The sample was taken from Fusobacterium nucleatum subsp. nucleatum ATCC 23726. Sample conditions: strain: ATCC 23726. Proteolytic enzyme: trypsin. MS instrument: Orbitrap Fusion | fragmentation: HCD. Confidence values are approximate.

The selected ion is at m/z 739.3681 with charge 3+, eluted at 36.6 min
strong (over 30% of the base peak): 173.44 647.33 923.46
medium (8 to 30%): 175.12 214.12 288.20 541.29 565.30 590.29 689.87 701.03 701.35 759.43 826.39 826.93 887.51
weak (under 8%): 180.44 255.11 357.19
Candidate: unknown